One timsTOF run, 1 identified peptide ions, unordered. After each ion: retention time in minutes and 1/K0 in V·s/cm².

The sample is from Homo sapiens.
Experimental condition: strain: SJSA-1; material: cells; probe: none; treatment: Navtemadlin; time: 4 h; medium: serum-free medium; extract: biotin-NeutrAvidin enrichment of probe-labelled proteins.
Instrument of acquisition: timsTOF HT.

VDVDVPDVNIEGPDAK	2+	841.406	13.4	1.108